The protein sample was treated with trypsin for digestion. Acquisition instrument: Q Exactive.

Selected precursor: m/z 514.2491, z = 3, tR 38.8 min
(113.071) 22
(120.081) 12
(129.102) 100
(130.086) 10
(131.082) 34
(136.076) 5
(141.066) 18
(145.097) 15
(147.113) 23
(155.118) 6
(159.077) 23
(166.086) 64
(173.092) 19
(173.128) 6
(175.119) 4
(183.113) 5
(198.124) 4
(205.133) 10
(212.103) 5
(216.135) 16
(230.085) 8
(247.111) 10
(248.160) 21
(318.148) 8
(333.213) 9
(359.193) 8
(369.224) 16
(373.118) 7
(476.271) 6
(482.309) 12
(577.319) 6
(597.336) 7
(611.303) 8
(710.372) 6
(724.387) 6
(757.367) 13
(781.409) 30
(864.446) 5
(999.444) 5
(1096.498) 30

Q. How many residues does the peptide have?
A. Length: 14 residues.

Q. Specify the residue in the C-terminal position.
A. That is lysine (K).

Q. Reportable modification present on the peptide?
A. Yes, list carbamidomethylation on C7.

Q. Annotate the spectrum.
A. 147.11 is y1 +K, 248.16 is y2 +T, 476.27 is y4 +VE, 577.32 is y5 +T, 724.39 is y6 +F, 999.44 is y8 +C(cam)D, 1096.50 is y9 +P, 159.08 is b2 +GT, 129.10 is y1-H2O, 130.09 is y1-NH3, 359.19 is y3-H2O, 141.07 is b2-H2O, 212.10 is b3-H2O, 131.08 is a2, 373.12 is int PC(cam)D, 120.08 is immonium F

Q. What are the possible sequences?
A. GTASKPC(cam)DFTVETK (near certain)
Probable co-eluting peptide: TAVC(cam)DIPPR/2 at m/z 514.76, with 173.09 is b2, 175.12 is y1, 369.22 is y3, 482.31 is y4, 597.34 is y5, 757.37 is y6